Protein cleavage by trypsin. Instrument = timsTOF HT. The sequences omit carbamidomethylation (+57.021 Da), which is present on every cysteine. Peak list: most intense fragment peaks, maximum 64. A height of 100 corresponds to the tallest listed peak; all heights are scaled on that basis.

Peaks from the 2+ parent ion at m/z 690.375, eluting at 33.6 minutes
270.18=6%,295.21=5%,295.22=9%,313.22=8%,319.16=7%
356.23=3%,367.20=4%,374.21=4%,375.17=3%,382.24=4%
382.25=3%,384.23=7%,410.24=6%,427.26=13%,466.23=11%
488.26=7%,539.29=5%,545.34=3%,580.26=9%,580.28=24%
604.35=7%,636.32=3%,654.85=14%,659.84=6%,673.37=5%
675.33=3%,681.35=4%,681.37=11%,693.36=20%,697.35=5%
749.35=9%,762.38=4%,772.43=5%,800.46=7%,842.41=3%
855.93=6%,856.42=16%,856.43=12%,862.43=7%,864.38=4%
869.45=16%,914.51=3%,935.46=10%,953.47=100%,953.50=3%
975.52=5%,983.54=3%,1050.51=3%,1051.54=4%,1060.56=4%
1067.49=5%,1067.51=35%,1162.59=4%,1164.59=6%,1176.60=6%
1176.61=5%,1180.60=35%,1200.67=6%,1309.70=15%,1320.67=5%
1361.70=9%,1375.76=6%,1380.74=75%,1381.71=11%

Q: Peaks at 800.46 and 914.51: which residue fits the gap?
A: Between the peaks lies a gap of 114.05, matching asparagine (N), for which the residue mass is 114.04.

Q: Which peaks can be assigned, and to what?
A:
295.22  b3-H2O
313.22  b3
319.16  y3
356.23  int. KLN
374.21  int. PYL
410.24  b4-NH3
427.26  b4
466.23  y4
580.28  y5
654.85  y11^2
681.37  precursor-H2O^2
693.36  y6
800.46  b7
856.42  y7
914.51  b8
935.46  y8-H2O
953.47  y8
1067.51  y9
1162.59  y10-H2O
1176.60  b10
1180.60  y10

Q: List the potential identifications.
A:
* AKLNPYLNFDGK (secure, 99%)

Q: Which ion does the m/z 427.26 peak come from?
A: Peak at m/z 427.26, assigned b4: the first 4 residues (AKLN), charge 1+.

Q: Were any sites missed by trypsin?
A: Cleavage was missed after K2, for a total of 1.

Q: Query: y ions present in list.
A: y3, y4, y5, y6, y7, y8, y9, y10 and y11.